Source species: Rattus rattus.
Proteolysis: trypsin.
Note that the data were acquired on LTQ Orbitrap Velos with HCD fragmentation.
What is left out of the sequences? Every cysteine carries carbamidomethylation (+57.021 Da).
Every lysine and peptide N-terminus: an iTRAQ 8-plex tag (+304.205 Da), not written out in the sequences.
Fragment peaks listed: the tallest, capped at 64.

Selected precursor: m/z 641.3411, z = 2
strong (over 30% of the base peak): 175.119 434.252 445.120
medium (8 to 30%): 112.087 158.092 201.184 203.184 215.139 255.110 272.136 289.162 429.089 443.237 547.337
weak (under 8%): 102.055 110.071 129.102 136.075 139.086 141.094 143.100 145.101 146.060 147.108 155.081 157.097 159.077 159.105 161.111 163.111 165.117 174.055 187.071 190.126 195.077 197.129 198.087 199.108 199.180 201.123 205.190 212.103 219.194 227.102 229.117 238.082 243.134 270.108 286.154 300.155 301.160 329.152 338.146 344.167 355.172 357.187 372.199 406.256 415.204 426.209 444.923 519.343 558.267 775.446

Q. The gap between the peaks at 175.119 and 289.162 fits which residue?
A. For a gap of 114.043, the match is asparagine (N), with residue mass 114.043.

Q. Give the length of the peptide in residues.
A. It contains 8 residues.

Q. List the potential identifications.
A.
#1 EILDAM[+15.9949]NR (0.95)

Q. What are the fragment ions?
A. 102.055 (immonium E), 112.087 (immonium R-NH3), 158.092 (y1-NH3), 175.119 (y1), 272.136 (y2-NH3), 289.162 (y2), 300.155 (int. LDA), 372.199 (y3-CH4SO), 406.256 (a1), 434.252 (b1), 443.237 (y4-CH4SO), 519.343 (a2), 547.337 (b2), 558.267 (y5-CH4SO), 775.446 (b4)